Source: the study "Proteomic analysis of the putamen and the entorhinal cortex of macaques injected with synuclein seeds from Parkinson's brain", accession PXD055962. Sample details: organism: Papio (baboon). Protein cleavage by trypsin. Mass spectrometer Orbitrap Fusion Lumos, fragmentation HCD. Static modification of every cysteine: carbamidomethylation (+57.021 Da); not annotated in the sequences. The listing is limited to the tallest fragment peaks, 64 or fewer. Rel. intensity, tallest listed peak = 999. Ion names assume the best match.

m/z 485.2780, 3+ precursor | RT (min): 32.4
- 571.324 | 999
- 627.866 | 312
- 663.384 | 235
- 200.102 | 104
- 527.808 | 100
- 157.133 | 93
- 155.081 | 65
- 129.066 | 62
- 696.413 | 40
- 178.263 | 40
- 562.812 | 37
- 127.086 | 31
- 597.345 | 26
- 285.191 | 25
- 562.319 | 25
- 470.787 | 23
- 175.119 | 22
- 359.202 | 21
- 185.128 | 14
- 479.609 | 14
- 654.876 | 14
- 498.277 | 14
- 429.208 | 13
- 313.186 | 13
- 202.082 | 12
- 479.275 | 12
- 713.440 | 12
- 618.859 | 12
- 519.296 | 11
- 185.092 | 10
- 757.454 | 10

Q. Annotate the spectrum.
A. b2 129.066; internal-AI-CO 157.133; y1 175.119; internal-PS 185.092; internal-AI 185.128; b3 200.102; internal-SN 202.082; a4 285.191; b4 313.186; y3 359.202; internal-ISNN 429.208; y8^2 470.787; parent-H2O^3 479.275; parent-H2O^3 13C 479.609; y4-NH3 498.277; y9-NH3^2 519.296; y9^2 527.808; y10-H2O^2 562.319; y10-NH3^2 562.812; y10^2 571.324; y5-NH3 597.345; y11-H2O^2 618.859; y11^2 627.866; y12-NH3^2 654.876; y12^2 663.384; y6-NH3 696.413; y6 713.440

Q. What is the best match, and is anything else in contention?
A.
- GAAISNNIVVRPSR, probability 0.99

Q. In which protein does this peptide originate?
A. Neuronal cell adhesion molecule (NRCAM, A0A2I3LP58, Papio anubis), residues 130 to 143.

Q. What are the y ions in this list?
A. y1, y3, y6, y8, y9, y10, y11 and y12.